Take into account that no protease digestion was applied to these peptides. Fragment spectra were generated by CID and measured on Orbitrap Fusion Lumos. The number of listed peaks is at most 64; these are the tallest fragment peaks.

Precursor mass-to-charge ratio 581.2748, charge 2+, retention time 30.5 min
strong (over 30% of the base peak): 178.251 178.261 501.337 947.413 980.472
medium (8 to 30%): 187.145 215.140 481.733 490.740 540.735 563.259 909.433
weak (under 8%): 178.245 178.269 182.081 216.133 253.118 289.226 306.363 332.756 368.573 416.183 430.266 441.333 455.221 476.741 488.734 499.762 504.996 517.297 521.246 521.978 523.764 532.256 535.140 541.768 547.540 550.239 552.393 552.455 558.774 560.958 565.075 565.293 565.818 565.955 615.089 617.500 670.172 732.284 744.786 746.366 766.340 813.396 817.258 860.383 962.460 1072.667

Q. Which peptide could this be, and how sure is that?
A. TISKSGGDYAY
Probability correct: 99%
Runners-up: nothing close

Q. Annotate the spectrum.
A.
- 182.081: y1
- 253.118: y2
- 416.183: y3
- 732.284: y7
- 860.383: y8
- 947.413: y9
- 215.140: b2
- 430.266: b4
- 517.297: b5
- 746.366: b8
- 909.433: b9
- 455.221: b9^2
- 980.472: b10
- 490.740: b10^2
- 962.460: b10-H2O
- 481.733: b10-H2O^2
- 187.145: a2
- 216.133: internal SK

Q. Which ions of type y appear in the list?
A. y1, y2, y3, y7, y8 and y9.